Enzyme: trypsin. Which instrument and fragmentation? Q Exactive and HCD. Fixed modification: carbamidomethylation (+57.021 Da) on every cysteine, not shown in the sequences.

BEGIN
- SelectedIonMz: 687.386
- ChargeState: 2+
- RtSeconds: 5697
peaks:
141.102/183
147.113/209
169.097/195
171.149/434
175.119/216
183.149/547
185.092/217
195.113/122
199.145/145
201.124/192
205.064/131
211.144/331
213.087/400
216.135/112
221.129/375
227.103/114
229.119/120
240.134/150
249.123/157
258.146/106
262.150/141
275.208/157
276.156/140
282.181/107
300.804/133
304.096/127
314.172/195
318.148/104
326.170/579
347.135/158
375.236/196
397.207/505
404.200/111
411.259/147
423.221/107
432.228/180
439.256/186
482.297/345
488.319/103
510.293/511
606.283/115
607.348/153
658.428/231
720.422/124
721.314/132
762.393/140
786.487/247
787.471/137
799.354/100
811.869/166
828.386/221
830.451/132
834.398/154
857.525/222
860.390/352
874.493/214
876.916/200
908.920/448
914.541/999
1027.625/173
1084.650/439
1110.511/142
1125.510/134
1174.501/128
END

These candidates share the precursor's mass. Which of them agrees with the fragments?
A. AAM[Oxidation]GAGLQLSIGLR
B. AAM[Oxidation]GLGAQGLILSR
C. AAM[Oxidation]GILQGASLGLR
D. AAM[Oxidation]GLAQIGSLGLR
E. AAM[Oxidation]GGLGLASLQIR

(B)
Tally of matched b and y ions: 6 for A, 11 for B, 5 for C, 5 for D and 5 for E.

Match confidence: 99%
Fragment ions:
- y1, 175.119
- y2, 262.150
- internal M[Oxidation]GL, 318.148
- b4, 347.135
- y3, 375.236
- y4, 488.319
- y12-H2O^2, 607.348
- y6, 658.428
- y7, 786.487
- y8, 857.525
- y9, 914.541
- y10, 1027.625
- y11, 1084.650